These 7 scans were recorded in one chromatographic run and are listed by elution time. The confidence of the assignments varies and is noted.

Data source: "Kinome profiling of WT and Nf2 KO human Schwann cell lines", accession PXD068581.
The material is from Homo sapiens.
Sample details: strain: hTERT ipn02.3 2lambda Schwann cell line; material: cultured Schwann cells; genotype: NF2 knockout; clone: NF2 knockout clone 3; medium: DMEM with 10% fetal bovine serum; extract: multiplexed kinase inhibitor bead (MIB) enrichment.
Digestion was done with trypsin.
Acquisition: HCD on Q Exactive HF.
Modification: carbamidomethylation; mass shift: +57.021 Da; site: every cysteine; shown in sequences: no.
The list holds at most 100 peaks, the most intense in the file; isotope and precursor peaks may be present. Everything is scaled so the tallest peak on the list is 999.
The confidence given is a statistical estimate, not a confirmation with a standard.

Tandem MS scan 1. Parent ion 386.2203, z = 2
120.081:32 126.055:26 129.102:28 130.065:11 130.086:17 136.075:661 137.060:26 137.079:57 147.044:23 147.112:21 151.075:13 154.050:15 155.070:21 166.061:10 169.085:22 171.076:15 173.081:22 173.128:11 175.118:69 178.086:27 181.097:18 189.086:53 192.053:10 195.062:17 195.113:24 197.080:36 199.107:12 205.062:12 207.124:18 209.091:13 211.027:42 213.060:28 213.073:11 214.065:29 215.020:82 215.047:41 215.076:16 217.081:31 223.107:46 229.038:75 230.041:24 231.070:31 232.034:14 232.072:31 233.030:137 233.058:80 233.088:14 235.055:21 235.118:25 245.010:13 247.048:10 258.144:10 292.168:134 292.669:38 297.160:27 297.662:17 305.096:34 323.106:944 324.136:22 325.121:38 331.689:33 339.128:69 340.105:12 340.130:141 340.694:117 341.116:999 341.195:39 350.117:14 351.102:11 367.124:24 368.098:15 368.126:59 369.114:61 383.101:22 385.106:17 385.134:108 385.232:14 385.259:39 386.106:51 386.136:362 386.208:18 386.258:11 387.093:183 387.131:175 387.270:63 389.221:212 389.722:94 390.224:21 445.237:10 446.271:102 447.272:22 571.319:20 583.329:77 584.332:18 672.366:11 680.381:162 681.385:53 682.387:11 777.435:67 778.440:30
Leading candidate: VTIEGPR
Reliability: 35%
Fragment ions:
mz,ion
175.12,y1 +R
571.32,y5
672.37,y6 +T
173.13,a2

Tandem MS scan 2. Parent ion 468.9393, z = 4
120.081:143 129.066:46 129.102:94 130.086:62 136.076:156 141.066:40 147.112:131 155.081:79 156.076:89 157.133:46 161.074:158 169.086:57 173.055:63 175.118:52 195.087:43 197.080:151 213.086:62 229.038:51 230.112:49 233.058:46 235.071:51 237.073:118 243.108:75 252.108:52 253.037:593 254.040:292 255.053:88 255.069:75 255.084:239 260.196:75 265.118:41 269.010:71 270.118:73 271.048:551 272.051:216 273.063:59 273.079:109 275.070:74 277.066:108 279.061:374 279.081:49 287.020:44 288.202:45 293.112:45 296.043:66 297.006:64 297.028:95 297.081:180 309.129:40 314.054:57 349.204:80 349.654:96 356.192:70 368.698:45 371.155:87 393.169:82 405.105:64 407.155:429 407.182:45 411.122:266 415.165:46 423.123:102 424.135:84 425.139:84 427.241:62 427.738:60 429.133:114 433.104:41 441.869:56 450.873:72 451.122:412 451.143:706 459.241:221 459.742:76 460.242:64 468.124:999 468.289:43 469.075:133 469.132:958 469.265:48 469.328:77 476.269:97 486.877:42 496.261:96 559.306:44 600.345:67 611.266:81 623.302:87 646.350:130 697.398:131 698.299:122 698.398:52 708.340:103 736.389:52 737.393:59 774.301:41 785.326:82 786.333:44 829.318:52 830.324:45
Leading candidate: GMGGHGYGGAGDASSGFHGGH
Reliability: 90%
Fragment ions:
mz,ion
156.08,y1 +H
270.12,y3 +GG
407.18,y4 +H
611.27,y6 +GF
698.30,y7 +S
349.65,y7²⁺
785.33,y8 +S
393.17,y8²⁺
774.30,b9
195.09,y2-H2O
252.11,y3-H2O
161.07,a2
120.08,imm. F
136.08,imm. Y
786.33,y8 iso1

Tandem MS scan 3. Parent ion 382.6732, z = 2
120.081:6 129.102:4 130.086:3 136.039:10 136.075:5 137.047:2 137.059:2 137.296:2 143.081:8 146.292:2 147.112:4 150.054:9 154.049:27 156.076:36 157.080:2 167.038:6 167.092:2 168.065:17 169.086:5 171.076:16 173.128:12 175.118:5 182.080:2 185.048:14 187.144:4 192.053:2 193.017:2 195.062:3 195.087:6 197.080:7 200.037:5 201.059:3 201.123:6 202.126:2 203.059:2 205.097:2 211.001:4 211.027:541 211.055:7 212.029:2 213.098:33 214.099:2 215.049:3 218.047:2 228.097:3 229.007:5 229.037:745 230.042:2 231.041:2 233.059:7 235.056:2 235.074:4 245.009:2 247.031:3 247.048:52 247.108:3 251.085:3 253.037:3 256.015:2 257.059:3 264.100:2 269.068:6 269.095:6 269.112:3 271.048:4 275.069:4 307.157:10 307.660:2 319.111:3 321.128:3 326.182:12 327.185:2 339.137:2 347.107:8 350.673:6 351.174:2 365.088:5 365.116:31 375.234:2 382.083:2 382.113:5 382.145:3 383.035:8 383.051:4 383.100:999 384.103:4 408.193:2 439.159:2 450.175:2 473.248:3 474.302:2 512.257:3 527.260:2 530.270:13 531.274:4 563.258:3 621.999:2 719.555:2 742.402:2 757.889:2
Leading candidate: SM(ox)GFIGH
Reliability: 80%
Fragment ions:
mz,ion
156.08,y1 +H
213.10,y2 +G
326.18,y3 +I
473.25,y4 +F
530.27,y5 +G
235.07,b2 +SM(ox)
439.16,b4 +GF
195.09,y2-H2O
171.08,b2-CH4SO
228.10,b3-CH4SO
264.10,a3
350.67,precursor-CH4SO²⁺
120.08,imm. F
157.08,y1 iso1
214.10,y2 iso1
327.19,y3 iso1
351.17,precursor-CH4SO²⁺ iso1
531.27,y5 iso1

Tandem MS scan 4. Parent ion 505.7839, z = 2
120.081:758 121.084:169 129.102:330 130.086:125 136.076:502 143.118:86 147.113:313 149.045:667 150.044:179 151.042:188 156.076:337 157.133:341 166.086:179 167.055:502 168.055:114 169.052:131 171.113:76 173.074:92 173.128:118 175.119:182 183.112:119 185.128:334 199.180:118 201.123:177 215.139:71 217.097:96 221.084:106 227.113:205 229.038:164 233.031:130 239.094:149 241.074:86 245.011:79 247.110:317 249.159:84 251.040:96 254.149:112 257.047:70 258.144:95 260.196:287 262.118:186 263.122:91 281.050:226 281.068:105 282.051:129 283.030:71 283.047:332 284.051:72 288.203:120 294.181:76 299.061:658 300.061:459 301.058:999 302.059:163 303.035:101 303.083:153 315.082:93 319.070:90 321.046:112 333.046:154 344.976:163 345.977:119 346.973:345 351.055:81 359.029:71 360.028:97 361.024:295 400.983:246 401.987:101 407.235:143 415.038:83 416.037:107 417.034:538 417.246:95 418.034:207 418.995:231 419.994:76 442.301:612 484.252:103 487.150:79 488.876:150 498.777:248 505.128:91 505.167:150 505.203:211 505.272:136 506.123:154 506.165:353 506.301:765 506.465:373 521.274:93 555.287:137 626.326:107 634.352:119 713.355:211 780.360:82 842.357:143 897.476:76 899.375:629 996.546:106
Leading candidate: LALSAASGLAH
Reliability: 90%
Fragment ions:
mz,ion
156.08,y1 +H
227.11,y2 +A
484.25,y5 +SGL
555.29,y6 +A
626.33,y7 +A
713.36,y8 +S
897.48,y10 +AL
185.13,b2 +LA
157.13,a2

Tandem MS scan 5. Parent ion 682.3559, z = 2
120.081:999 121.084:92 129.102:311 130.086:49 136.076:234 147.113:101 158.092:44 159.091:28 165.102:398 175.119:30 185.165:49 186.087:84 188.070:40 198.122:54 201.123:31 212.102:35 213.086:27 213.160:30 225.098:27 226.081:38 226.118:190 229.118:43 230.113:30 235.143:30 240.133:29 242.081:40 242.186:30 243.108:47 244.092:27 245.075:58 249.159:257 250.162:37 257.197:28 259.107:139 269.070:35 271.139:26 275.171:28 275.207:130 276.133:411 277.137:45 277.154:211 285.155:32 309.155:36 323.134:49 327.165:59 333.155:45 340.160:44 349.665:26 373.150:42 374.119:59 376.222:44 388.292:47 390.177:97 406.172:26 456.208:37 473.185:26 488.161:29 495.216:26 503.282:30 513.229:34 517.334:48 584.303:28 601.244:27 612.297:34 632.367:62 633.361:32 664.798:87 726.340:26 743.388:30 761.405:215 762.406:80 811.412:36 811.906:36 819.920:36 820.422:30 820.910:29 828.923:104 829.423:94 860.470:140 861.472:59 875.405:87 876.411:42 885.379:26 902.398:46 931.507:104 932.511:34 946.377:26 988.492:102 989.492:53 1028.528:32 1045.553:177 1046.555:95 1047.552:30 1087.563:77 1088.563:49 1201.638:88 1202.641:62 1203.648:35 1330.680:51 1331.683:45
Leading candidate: IYVLNEEDLQK
Reliability: 95%
Fragment ions:
mz,ion
147.11,y1 +K
275.17,y2 +Q
503.28,y4 +DL
875.41,y7 +NEE
988.49,y8 +L
1087.56,y9 +V
277.15,b2 +IY
376.22,b3 +V
129.10,y1-H2O
130.09,y1-NH3
249.16,a2
136.08,imm. Y
250.16,a2 iso1
876.41,y7 iso1
989.49,y8 iso1
1088.56,y9 iso1

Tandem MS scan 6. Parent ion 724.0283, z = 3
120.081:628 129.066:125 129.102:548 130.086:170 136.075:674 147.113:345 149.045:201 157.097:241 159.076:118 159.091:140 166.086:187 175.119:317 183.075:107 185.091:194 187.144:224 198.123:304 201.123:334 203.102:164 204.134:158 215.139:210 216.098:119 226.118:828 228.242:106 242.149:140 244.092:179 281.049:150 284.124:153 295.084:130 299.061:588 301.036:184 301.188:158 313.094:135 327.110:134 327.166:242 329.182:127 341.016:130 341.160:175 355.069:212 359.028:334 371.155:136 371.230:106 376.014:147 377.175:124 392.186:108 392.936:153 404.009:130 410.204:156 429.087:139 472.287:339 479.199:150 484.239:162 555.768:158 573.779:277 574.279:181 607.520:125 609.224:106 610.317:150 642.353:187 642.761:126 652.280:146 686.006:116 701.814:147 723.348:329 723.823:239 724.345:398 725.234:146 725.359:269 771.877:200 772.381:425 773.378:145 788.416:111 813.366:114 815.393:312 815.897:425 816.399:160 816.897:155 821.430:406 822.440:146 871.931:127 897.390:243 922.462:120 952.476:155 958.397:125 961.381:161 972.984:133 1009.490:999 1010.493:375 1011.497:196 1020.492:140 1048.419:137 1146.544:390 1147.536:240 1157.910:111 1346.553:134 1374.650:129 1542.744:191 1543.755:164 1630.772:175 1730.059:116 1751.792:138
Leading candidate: PQTTISPADLHGMWYPTVR
Reliability: 99%
Fragment ions:
mz,ion
175.12,y1 +R
472.29,y4 +PTV
821.43,y6 +WY
952.48,y7 +M
1009.49,y8 +G
1146.54,y9 +H
573.78,y9²⁺
1374.65,y11 +DL
1542.74,y13 +PA
771.88,y13²⁺
815.39,y14²⁺ +S
871.93,y15²⁺ +I
922.46,y16²⁺ +T
972.98,y17²⁺ +T
226.12,b2 +PQ
327.17,b3 +T
410.20,b4-H2O
610.32,b6-H2O
198.12,a2
284.12,int(PAD)
371.16,int(SPAD)
136.08,imm. Y
159.09,imm. W
574.28,y9²⁺ iso1
815.90,y14²⁺ iso1
816.40,y14²⁺ iso2
816.90,y14²⁺ iso3
822.44,y6 iso1
1010.49,y8 iso1
1011.50,y8 iso2
1543.76,y13 iso1

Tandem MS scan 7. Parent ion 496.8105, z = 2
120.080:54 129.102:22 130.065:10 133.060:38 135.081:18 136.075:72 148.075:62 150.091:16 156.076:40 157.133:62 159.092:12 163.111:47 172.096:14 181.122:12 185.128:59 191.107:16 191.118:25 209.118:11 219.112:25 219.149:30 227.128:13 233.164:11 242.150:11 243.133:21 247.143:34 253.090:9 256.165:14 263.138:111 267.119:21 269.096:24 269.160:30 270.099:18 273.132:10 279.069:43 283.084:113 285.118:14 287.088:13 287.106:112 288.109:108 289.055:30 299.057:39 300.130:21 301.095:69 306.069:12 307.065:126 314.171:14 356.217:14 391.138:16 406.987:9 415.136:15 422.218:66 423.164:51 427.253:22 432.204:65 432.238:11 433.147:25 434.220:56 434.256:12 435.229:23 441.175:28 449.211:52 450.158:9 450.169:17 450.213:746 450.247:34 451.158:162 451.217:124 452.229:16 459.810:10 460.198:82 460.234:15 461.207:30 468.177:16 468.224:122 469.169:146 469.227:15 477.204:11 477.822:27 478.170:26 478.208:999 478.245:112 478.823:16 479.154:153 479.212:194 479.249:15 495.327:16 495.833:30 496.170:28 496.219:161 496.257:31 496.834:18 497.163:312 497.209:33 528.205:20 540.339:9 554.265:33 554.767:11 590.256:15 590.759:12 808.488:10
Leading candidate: unidentified